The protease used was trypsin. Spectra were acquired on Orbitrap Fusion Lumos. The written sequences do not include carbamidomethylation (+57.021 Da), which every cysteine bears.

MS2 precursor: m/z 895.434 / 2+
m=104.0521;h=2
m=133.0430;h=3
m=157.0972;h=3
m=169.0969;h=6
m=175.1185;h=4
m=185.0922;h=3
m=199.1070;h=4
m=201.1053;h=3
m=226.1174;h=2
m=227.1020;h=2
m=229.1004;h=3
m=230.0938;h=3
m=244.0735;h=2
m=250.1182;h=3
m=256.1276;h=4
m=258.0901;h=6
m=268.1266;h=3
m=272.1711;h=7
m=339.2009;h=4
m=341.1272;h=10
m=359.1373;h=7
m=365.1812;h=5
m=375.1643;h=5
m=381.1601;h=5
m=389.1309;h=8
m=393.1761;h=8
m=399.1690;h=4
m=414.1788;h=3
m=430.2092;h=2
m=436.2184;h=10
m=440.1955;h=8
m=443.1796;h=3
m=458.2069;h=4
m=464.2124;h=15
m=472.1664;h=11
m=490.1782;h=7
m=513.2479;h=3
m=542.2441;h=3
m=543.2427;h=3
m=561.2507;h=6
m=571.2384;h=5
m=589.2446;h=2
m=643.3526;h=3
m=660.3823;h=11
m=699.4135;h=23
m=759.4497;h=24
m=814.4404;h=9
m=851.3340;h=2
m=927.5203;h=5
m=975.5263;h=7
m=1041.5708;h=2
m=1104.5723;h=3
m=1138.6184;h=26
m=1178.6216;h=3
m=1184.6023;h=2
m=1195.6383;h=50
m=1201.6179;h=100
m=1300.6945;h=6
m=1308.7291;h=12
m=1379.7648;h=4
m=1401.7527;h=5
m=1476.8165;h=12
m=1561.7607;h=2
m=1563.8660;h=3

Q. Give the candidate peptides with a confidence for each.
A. MPCTVPETDVPQLFR (confidence 99%)

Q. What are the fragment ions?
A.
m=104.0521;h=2 [Imm-M]
m=133.0430;h=3 [Imm-C(cam)]
m=157.0972;h=3 [unknown]
m=169.0969;h=6 [unknown]
m=175.1185;h=4 [y(1)]
m=185.0922;h=3 [unknown]
m=199.1070;h=4 [int PE-CO]
m=201.1053;h=3 [a(2)]
m=226.1174;h=2 [int PQ]
m=227.1020;h=2 [int PE]
m=229.1004;h=3 [b(2)]
m=230.0938;h=3 [int PC-CO]
m=244.0735;h=2 [unknown]
m=250.1182;h=3 [unknown]
m=256.1276;h=4 [unknown]
m=258.0901;h=6 [int PC]
m=268.1266;h=3 [unknown]
m=272.1711;h=7 [unknown]
m=339.2009;h=4 [int PQL]
m=341.1272;h=10 [int PCT-H2O]
m=359.1373;h=7 [int PCT]
m=365.1812;h=5 [unknown]
m=375.1643;h=5 [unknown]
m=381.1601;h=5 [unknown]
m=389.1309;h=8 [b(3)]
m=393.1761;h=8 [unknown]
m=399.1690;h=4 [unknown]
m=414.1788;h=3 [unknown]
m=430.2092;h=2 [unknown]
m=436.2184;h=10 [unknown]
m=440.1955;h=8 [unknown]
m=443.1796;h=3 [int PETD]
m=458.2069;h=4 [int PCTV]
m=464.2124;h=15 [unknown]
m=472.1664;h=11 [b(4)-H2O]
m=490.1782;h=7 [b(4)]
m=513.2479;h=3 [unknown]
m=542.2441;h=3 [int PETDV]
m=543.2427;h=3 [unknown]
m=561.2507;h=6 [a(5)]
m=571.2384;h=5 [b(5)-H2O]
m=589.2446;h=2 [b(5)]
m=643.3526;h=3 [y(5)-NH3]
m=660.3823;h=11 [y(5)]
m=699.4135;h=23 [unknown]
m=759.4497;h=24 [y(6)]
m=814.4404;h=9 [unknown]
m=851.3340;h=2 [unknown]
m=927.5203;h=5 [unknown]
m=975.5263;h=7 [y(8)]
m=1041.5708;h=2 [unknown]
m=1104.5723;h=3 [y(9)]
m=1138.6184;h=26 [unknown]
m=1178.6216;h=3 [unknown]
m=1184.6023;h=2 [y(10)-NH3]
m=1195.6383;h=50 [unknown]
m=1201.6179;h=100 [y(10)]
m=1300.6945;h=6 [y(11)]
m=1308.7291;h=12 [unknown]
m=1379.7648;h=4 [unknown]
m=1401.7527;h=5 [y(12)]
m=1476.8165;h=12 [unknown]
m=1561.7607;h=2 [y(13)]
m=1563.8660;h=3 [unknown]

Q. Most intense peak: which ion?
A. That peak, m/z 1201.6179, is y(10): the last 10 residues (PETDVPQLFR), charge 1+.

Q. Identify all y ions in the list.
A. y1, y5, y6, y8, y9, y10, y11, y12 and y13.

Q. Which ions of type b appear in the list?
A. b2, b3, b4 and b5.

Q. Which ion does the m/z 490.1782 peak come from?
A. The peak at m/z 490.1782 belongs to b(4), i.e. the first 4 residues (MPCT), charge 1+.